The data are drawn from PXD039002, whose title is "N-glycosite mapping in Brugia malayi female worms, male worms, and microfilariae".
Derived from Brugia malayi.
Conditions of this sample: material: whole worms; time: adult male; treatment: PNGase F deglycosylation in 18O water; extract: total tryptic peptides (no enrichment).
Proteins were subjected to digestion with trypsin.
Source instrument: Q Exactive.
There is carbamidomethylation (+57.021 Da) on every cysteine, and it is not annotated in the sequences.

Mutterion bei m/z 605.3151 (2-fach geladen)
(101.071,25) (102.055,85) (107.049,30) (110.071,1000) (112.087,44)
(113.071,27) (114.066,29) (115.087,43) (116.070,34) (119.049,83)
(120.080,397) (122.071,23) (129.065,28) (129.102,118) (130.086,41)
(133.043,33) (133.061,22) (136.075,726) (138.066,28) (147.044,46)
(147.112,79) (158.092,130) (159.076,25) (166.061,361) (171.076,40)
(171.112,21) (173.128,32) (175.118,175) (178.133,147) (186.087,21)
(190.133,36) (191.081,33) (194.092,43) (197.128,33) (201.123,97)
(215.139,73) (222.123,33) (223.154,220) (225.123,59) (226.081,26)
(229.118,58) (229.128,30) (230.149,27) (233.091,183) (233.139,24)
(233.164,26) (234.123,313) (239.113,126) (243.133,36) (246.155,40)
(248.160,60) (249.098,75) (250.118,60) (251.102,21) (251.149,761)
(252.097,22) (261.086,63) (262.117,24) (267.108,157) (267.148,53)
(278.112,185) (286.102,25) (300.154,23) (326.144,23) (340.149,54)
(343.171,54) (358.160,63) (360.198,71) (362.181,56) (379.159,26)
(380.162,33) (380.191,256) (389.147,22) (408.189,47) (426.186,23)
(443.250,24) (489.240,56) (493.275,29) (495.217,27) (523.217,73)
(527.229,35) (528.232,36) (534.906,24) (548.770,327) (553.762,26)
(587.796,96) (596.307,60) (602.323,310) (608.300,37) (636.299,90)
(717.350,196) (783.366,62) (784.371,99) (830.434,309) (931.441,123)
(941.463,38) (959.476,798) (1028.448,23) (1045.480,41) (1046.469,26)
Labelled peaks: 175.118 y1, 246.155 y2, 360.198 y3, 489.240 y4, 602.323 y5, 717.350 y6, 830.434 y7, 959.476 y8, 548.770 y9²⁺, 251.149 b2, 380.191 b3, 493.275 b4, 608.300 b5, 158.092 y1-NH3, 229.128 y2-NH3, 343.171 y3-NH3, 941.463 y8-H2O, 233.139 b2-H2O, 362.181 b3-H2O, 223.154 a2, 596.307 precursor-H2O²⁺, 186.087 int. NA, 201.123 int. LD-CO, 215.139 int. EL-CO, 225.123 int. EL-H2O, 229.118 int. LD, 239.113 int. HE-CO, 243.133 int. EL, 249.098 int. HE-H2O, 267.108 int. HE, 340.149 int. ELD-H2O, 358.160 int. ELD, 495.217 int. HELD, 102.055 imm E, 110.071 imm H, 112.087 imm R-NH3
Call: LHELDLENAR
P(correct): 99%
PTMs: none
Elemental formula: C51H84N16O18
Calculated mass: 1208.6149 Da
Mass error: +0.6 ppm
Share of listed intensity explained: 56%
Bond coverage: 9 of 9
Probable second peptide in the scan: YNFFLDCTK, 2+, precursor 604.28. Ions: 147.112 y1, 248.160 y2, 278.112 b2, 408.189 y3, 523.217 y4, 636.299 y5, 783.366 y6